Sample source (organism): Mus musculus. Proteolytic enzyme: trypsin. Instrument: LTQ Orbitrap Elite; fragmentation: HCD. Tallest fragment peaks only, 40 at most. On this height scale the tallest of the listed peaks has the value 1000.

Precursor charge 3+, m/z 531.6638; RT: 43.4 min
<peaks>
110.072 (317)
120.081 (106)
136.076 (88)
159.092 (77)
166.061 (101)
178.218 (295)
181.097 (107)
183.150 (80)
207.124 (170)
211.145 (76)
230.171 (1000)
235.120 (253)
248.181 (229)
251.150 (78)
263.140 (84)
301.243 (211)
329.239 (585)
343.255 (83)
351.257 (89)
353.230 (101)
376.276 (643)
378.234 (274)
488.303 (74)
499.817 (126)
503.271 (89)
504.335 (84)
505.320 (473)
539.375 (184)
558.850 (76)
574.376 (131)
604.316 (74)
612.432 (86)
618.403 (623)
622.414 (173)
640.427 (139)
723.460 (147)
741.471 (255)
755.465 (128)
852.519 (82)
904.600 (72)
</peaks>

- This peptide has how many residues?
  A total of 10 residues.

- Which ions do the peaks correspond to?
  y1 +K(tmt): 376.28
y2 +E: 505.32
y3 +L: 618.40
y4 +H: 755.47
y4^2: 378.23
y5 +P: 852.52
b1 +(tmt)-V: 329.24
b3 +PL: 539.38
b4 +T: 640.43
b5 +T: 741.47
b7^2 +PH: 488.30
b4-H2O: 622.41
b5-H2O: 723.46
a1: 301.24
a4: 612.43
internal PL-CO: 183.15
internal PH-CO: 207.12
internal PL: 211.15
internal PH: 235.12
internal HL: 251.15
immonium H: 110.07
whole tag: 230.17

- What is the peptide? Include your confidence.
  (tmt)-VPLTTPHLEK(tmt)
Confidence in the match: 0.99
Alternative assignments: none in contention